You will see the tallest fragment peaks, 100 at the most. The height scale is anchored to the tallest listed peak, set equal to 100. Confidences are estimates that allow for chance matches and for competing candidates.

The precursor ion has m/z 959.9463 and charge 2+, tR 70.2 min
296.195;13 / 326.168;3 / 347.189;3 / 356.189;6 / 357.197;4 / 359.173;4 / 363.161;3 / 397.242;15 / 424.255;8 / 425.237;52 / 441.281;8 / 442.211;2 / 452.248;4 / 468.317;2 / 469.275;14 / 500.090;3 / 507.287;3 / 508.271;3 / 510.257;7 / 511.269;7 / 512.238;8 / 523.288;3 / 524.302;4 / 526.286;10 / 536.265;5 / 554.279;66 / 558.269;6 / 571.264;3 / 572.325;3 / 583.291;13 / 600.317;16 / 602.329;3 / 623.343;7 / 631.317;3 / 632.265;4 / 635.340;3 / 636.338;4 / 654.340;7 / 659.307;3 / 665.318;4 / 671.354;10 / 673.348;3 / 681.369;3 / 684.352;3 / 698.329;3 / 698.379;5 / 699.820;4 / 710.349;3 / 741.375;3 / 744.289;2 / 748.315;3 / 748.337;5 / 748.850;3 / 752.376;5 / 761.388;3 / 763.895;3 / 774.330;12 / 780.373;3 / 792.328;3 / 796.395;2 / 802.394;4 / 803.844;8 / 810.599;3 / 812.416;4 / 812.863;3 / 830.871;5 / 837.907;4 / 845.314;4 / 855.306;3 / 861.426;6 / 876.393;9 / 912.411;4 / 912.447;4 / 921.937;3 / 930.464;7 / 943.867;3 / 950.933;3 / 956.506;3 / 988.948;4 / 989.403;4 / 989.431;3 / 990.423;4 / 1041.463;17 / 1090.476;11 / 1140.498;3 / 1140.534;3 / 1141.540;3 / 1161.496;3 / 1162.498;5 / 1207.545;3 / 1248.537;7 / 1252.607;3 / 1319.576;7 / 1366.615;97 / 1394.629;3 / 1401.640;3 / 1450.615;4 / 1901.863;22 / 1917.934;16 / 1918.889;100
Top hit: AGLNLMASATSQDFYDSK, probability 99%
Formula: C82H127N21O30S
Calculated mass: 1917.8778 Da
Mass error: +0.1 ppm
Bond coverage: 10 of 17
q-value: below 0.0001
Neutral mass: 1917.878 Da
Stretches of unproven order: A1-N4, S11-Q12, Y15-K18
Matched peaks: y4 512.24, y5 659.31, y6 774.33, y8 989.43, y9 1090.48, y10 1161.50, y11 1248.54, y12 1319.58, y13 1450.62, b4 356.19, b5 469.28, b6 600.32, b7 671.35, b10 930.46, y15-17^2 830.87, b5-17 452.25, b6-17 583.29, b7-17 654.34, b10-18 912.45, a5 441.28, a6 572.33, parent-18^2 950.93, parent 1918.89

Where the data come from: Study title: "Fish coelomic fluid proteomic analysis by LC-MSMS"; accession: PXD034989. Peptides were generated by digestion with trypsin. Mass spectrometer used: timsTOF Pro.